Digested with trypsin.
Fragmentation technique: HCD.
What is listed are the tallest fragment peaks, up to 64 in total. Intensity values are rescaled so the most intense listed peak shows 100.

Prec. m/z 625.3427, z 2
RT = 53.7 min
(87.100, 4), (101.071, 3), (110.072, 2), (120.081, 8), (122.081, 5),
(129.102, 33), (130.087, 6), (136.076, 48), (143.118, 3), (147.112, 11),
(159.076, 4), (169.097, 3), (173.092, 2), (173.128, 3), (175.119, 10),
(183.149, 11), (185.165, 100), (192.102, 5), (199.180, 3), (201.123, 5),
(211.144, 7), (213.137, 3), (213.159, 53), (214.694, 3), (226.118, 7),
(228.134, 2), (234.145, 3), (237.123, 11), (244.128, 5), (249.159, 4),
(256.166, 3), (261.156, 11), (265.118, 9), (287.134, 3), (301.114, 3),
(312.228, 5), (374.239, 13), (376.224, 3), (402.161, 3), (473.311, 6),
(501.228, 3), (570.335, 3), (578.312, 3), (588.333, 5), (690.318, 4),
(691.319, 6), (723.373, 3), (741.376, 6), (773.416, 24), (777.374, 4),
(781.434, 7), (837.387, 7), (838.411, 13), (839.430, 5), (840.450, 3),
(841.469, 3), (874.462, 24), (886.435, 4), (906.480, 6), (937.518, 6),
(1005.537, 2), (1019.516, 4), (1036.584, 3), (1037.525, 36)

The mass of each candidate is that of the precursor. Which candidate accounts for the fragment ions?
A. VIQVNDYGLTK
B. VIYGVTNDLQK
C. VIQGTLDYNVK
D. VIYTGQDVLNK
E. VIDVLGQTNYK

VIYTGQDVLNK (D).

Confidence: 0.99
Peak assignments: 101.071 immonium Q; 129.102 y1-H2O; 130.087 y1-NH3; 136.076 immonium Y; 147.112 y1; 159.076 int. TG; 185.165 a2; 213.159 b2; 228.134 int. LN; 237.123 int. YT-CO; 244.128 y2-NH3; 261.156 y2; 265.118 int. YT; 287.134 int. TGQ; 301.114 int. GQD; 374.239 y3; 376.224 b3; 402.161 int. TGQD; 473.311 y4; 588.333 y5; 773.416 y7; 777.374 b7; 874.462 y8; 1019.516 y9-H2O; 1037.525 y9